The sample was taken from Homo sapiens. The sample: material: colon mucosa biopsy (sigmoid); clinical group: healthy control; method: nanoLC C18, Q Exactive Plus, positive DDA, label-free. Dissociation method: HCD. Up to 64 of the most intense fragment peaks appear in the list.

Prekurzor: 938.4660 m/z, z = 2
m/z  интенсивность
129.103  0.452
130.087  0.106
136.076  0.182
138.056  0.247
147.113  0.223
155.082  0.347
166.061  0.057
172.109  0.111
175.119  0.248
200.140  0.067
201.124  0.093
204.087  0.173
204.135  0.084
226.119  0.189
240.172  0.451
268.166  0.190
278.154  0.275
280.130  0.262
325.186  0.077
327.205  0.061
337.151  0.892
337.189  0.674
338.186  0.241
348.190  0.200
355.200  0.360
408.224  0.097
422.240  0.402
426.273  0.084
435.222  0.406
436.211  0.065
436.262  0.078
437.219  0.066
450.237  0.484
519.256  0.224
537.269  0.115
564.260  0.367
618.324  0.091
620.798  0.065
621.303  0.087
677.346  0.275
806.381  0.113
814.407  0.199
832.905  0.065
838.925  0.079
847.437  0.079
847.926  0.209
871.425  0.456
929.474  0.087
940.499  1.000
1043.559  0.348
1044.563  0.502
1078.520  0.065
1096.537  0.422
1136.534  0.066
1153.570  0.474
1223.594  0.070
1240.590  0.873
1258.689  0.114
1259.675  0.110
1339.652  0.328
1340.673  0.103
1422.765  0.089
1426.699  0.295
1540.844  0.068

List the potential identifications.
1. [Gln->pyro-Glu]-QAPGLSVSGPQGHLESGSGK, probability 99%

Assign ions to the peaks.
b4 at 337.151 | y13 at 1240.590 | b5 at 450.237 | y12 at 1153.570 | y9 at 871.425 | y1-H2O at 129.103 | y11 at 1096.537 | y5 at 435.222 | a5 at 422.240 | y6 at 564.260 | int(PGLS) at 355.200 | a2 at 155.082 | y14 at 1339.652 | y15 at 1426.699 | y7 at 677.346 | b3 at 280.130 | b6-H2O at 519.256 | y1 at 147.113 | y4 at 348.190 | y8 at 814.407 | int(PGL) at 268.166 | int(PQ) at 226.119 | b6 at 537.269 | y1-NH3 at 130.087 | int(LS) at 201.124 | b7-H2O at 618.324 | prec-H2O 2+ at 929.474 | y13 2+ isotope at 621.303 | y2 at 204.135 | y18-NH3 2+ at 838.925 | y18 2+ at 847.437 | y12-NH3 at 1136.534 | int(GHLE) at 437.219 | y11-H2O at 1078.520 | y13 2+ at 620.798

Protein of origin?
Neuroblast differentiation-associated protein AHNAK (AHNAK, Q09666), residues 5636 to 5655.

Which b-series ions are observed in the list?
b3, b4, b5 and b6.

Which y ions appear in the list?
y1, y2, y4, y5, y6, y7, y8, y9, y11, y12, y13, y14, y15 and y18.

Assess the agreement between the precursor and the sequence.
The computed m/z is 938.4634; the error is therefore +2.8 ppm.